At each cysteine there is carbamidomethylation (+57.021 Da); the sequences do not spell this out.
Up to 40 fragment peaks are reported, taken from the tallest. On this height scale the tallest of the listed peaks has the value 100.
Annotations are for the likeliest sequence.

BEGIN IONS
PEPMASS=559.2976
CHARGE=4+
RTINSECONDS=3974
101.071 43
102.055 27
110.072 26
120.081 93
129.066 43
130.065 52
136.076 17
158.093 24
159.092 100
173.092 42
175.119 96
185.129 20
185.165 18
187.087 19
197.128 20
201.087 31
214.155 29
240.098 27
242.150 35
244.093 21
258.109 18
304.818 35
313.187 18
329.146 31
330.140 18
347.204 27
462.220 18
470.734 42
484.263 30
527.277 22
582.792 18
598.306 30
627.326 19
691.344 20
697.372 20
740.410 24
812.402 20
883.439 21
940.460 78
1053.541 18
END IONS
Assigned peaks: 175.12 y1 +R, 347.20 y3 +AT, 484.26 y4 +H, 598.31 y5 +N, 697.37 y6 +V, 812.40 y7 +D, 883.44 y8 +A, 940.46 y9 +G, 470.73 y9++, 1053.54 y10 +I, 527.28 y10++, 691.34 y13++ +AEQ, 242.15 b2 +IQ, 313.19 b3 +A, 740.41 b7, 158.09 y1-NH3, 462.22 y9-NH3++, 582.79 y11-NH3++, 214.16 a2, 129.07 int(AG), 173.09 int(AT), 185.13 int(AL), 201.09 int(AE), 240.10 int(EQ-H2O), 244.09 int(GAD), 258.11 int(EQ), 329.15 int(AEQ), 101.07 Imm-Q, 102.06 Imm-E, 110.07 Imm-H, 159.09 Imm-W
Candidate sequences:
1) IQALAGWIAEQIGADVNHATR - 0.99
Modified residues: none | Molecular formula: C98H156N30O30 | Calculated monoisotopic mass: 2233.1604 Da | Mass error: +0.4 ppm | Cleavages seen: 13 of 20 | Organism: Escherichia coli | Observed mass: 2233.161 Da | Stretches of unproven order: I1-Q2, L4-W7, A9-Q11, A19-T20

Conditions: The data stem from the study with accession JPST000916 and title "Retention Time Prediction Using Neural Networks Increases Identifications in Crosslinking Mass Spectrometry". The sample under study is from Escherichia coli. Experimental condition: strain: K-12 BW25113; material: cell lysate (soluble high molecular weight proteome); treatment: crosslinked with disuccinimidyl suberate; extract: SEC fractions pooled, SCX and hSAX fractionation; fraction: SCX 18, hSAX 10. Proteolysis was carried out with trypsin. Data were collected on Q Exactive.